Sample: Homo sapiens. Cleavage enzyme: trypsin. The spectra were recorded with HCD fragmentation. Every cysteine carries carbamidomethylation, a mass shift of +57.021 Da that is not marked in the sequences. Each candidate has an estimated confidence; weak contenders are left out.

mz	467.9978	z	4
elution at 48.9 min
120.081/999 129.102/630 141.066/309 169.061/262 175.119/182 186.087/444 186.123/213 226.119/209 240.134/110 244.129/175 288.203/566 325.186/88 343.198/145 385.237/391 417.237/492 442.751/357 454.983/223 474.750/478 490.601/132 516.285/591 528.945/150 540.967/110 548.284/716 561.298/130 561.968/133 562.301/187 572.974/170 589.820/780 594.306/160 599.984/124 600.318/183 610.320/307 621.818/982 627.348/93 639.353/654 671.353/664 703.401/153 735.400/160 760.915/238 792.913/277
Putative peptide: ANVDKVFFDLM(+15.99)REIR, firm
Formula: C83H133N23O24S; Theoretical neutral mass: 1867.9615 Da; Matched intensity: 82%; Residues the ladder does not order: L10-E13
Peaks accounted for: 120.081 -> imm F; 169.061 -> b(2)-NH3; 175.119 -> y(1); 186.087 -> b(2); 244.129 -> int DK; 288.203 -> y(2); 343.198 -> int VDK; 385.237 -> y(6)-CH4SO++; 417.237 -> y(6)++; 442.751 -> y(7)-CH4SO++; 474.750 -> y(7)++; 490.601 -> y(11)+++; 516.285 -> y(8)-CH4SO++; 528.945 -> y(12)+++; 548.284 -> y(8)++; 561.968 -> y(13)+++; 562.301 -> y(13)+++ 13C; 589.820 -> y(9)-CH4SO++; 599.984 -> y(14)+++; 600.318 -> y(14)+++ 13C; 610.320 -> b(6)-NH3; 621.818 -> y(9)++; 627.348 -> b(6); 639.353 -> y(10)-CH4SO++; 671.353 -> y(10)++; 703.401 -> y(11)-CH4SO++; 735.400 -> y(11)++; 760.915 -> y(12)-CH4SO++; 792.913 -> y(12)++